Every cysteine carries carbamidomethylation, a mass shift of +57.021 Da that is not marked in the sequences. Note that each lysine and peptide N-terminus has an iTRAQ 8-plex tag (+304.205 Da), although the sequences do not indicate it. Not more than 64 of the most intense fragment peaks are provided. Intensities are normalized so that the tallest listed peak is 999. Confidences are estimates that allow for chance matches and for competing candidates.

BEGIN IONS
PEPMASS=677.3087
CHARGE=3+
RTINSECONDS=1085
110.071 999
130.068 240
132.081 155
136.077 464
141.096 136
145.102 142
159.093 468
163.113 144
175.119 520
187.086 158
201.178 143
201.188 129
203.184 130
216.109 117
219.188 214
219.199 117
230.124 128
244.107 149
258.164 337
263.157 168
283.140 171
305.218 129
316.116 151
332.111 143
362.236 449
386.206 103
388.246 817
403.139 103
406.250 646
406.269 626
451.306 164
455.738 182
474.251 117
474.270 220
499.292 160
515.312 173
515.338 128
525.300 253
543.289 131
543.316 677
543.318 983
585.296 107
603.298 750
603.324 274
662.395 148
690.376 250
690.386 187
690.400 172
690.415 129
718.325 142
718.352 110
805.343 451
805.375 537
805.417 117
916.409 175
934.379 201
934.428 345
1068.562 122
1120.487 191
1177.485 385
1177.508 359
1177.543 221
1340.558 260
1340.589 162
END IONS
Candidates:
1) THFYGWESDEAVER: very high, 99%
Mods: only the fixed ones | Monoisotopic mass: 2028.9484 Da | Precursor error: -21.7 ppm | Explained intensity: 45% | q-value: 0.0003 | Protein's organism: Arachis hypogaea | Residues the ladder does not order: T1-H2, A11-E13
Fragment annotation: 110.071 [immonium H] | 136.077 [immonium Y] | 159.093 [immonium W] | 175.119 [y1] | 244.107 [int(GW)] | 263.157 [b2-H2O++] | 316.116 [int(DEA)] | 332.111 [int(ESD)] | 386.206 [y3-NH3] | 455.738 [b5++] | 474.270 [y4] | 525.300 [b2-H2O] | 543.318 [b2] | 585.296 [y5-H2O] | 603.298 [y5] | 662.395 [a3] | 690.386 [b3] | 718.325 [y6] | 805.375 [y7] | 916.409 [y8-H2O] | 934.428 [y8] | 1120.487 [y9] | 1177.508 [y10] | 1340.589 [y11]

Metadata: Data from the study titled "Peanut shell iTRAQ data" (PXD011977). The sample was prepared from Arachis hypogaea. Sample details: run type: fraction series; material: shell; extract: high-pH reversed-phase peptide fraction; itraq channels: mixed treatment conditions. The enzyme used for digestion was trypsin. Acquired on TripleTOF 5600.